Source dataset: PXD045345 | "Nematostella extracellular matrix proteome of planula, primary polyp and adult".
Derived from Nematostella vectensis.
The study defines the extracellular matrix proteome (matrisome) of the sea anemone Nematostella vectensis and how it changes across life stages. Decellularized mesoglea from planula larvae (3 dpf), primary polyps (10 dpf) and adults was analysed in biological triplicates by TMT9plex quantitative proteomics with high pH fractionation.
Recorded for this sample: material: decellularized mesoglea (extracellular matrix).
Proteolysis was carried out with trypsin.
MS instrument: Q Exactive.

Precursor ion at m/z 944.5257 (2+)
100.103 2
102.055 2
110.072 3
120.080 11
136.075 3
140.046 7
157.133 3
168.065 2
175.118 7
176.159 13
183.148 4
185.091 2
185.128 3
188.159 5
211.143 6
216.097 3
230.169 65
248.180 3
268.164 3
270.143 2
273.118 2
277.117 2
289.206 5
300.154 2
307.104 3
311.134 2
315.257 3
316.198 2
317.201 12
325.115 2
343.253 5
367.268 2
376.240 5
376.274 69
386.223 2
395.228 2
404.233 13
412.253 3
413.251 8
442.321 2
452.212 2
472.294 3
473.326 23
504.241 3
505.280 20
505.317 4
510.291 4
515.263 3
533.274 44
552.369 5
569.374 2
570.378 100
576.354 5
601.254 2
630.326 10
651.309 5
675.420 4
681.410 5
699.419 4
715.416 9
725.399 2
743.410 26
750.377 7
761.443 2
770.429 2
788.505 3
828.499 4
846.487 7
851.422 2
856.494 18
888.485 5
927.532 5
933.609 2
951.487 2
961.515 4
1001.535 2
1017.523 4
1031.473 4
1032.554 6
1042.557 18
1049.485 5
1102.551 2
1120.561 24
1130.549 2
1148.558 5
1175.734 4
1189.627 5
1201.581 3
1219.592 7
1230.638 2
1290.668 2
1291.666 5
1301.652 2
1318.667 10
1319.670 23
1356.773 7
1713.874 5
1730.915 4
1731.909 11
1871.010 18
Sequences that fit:
* [TMT6plex]-SSEPLIADFEPPK[TMT6plex] [almost certain, 99%]
Monoisotopic mass: 1887.0395 Da
Precursor mass error: -1.4 ppm
Intensity explained: 65%
Backbone bonds with an ion: 12 of 12
Protein: Fibronectin type-III domain-containing protein (NEMVEDRAFT_v1g242265, A7S1W3)
Species: Nematostella vectensis
Observed mass: 1887.037 Da
Stretches of unproven order: none
Peaks accounted for:
102.055  E immonium
120.080  F immonium
157.133  int IA-28
183.148  int PL-28
185.128  int IA
211.143  int PL
230.169  intact tag
277.117  int FE
289.206  a1
300.154  int IAD
317.201  b1
376.240  a2
376.274  y1
386.223  b2-18
404.233  b2
473.326  y2
505.280  a3
510.291  int PLIAD
515.263  b3-18
533.274  b3
552.369  y3-18
570.378  y3
630.326  b4
681.410  y4-18
699.419  y4
715.416  a5
725.399  b5-18
743.410  b5
828.499  a6
846.487  y5
856.494  b6
927.532  b7
961.515  y6
1032.554  y7
1042.557  b8
1189.627  b9
1290.668  a10
1318.667  b10